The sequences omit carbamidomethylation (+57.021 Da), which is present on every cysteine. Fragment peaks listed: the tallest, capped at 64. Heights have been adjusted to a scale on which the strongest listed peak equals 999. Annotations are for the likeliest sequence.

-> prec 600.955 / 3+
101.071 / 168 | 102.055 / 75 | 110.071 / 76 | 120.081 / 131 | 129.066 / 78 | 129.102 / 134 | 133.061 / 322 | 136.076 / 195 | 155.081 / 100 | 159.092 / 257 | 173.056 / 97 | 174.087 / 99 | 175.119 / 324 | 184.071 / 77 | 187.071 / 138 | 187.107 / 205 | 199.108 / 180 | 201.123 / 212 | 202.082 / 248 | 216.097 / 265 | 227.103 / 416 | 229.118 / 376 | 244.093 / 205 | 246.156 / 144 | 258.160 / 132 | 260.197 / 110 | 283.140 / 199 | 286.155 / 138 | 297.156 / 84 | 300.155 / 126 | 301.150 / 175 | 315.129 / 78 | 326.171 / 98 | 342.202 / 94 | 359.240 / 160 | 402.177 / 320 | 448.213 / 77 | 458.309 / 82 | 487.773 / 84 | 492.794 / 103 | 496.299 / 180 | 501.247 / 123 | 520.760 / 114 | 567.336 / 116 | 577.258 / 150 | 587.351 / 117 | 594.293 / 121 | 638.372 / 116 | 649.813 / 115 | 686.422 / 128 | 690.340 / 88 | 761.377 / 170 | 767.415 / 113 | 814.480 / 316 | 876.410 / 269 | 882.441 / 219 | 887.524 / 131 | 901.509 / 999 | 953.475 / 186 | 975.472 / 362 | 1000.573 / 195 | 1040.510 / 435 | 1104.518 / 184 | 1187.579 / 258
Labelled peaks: 101.071 immonium Q, 102.055 immonium E, 110.071 immonium H, 120.081 immonium F, 175.119 y1, 201.123 a2, 229.118 b2, 246.156 y2, 300.155 b3, 315.129 internal ADQ, 359.240 y3, 496.299 y4, 520.760 y10²⁺, 567.336 y5, 594.293 y11²⁺, 638.372 y6, 649.813 y12-NH3²⁺, 767.415 y7, 882.441 y8, 953.475 y9, 1040.510 y10, 1187.579 y11
Best candidate: IDAADQFSADEAAHLAR, 0.99
PTMs: none | Elemental formula: C76H117N23O28 | Calculated monoisotopic mass: 1799.8438 Da | Matched intensity: 33% | Source protein: ESX-3 secretion system protein EccC3 (eccC3, P9WNA9) | Position in protein: 379-395 | Protein's organism: Mycobacterium tuberculosis | Cleavage: one end was not made by the enzyme

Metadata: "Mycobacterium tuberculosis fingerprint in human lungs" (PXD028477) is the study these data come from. The study's record names Homo sapiens and Mycobacterium tuberculosis H37Rv. Proof-of-concept study testing whether pulmonary tuberculosis can be diagnosed from exhaled breath condensate (EBC) by detecting Mycobacterium tuberculosis lipids, lipoarabinomannan and proteins. Label-free proteomics compared individual EBCs from smear-positive adult TB patients and culture- or smear-positive children with healthy adults, healthy children and adults with bacterial pneumonia, and followed some children during anti-TB treatment. Experimental condition: material: exhaled breath condensate; extract: total protein, trypsin digest. Protease: trypsin. The peptides were measured on Q Exactive HF-X.